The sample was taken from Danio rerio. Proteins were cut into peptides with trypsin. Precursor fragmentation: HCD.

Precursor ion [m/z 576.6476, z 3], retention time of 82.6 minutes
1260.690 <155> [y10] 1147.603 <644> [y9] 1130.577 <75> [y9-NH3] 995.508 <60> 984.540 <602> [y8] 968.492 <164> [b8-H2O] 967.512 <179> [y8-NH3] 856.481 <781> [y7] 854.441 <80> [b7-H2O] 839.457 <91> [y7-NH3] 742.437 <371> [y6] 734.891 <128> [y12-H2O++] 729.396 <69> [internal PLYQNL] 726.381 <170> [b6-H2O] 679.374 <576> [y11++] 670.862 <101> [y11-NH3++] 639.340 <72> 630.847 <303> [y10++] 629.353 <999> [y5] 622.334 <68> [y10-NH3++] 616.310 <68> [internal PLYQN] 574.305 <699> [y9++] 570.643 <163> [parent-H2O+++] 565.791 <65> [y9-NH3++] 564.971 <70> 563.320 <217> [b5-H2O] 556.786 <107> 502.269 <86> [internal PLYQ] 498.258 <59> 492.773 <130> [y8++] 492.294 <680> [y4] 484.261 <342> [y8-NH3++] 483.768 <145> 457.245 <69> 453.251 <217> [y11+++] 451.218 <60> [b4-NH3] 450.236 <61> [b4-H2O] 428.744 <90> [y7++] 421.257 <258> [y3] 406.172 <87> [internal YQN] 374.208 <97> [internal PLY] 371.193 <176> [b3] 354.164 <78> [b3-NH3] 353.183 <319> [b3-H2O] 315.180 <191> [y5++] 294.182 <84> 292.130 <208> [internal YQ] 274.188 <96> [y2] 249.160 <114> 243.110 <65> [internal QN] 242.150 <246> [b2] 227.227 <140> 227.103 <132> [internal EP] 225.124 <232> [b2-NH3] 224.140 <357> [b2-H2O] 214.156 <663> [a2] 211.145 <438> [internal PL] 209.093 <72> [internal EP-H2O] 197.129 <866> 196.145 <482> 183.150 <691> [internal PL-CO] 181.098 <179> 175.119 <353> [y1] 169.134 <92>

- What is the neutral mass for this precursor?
  The calculation (m/z − 1.00728) × 3 returns 1726.921 Da.

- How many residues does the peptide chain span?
  The peptide is 14 residues long.

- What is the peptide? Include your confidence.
  QLEPLYQNLHAFVR
Conf.: 99%
Competing matches: none